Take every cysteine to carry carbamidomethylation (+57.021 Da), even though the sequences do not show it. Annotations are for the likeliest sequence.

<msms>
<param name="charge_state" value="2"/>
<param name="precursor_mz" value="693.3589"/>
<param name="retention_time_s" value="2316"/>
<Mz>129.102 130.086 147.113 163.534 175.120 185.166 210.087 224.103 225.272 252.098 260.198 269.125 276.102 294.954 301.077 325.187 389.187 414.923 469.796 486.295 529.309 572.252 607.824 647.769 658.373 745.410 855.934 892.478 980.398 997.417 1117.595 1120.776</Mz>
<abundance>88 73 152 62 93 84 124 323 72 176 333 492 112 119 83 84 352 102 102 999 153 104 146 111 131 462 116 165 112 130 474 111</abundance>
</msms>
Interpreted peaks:
147.113: y1
260.198: y2
486.295: y4
658.373: y6
745.410: y7
892.478: y8
1117.595: y10
607.824: y11^2
269.125: b3
129.102: y1-H2O
130.086: y1-NH3
252.098: b3-NH3
Peptide matches:
#1 NGPPQFSTAPEIK | 99%
Calculated monoisotopic mass: 1384.6987 Da | Intensity explained: 59% | Source protein: CCR4-NOT transcription complex subunit 3 (CNOT3, O75175) | Species: Homo sapiens

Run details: Species sampled: Homo sapiens. Ions fragmented via HCD.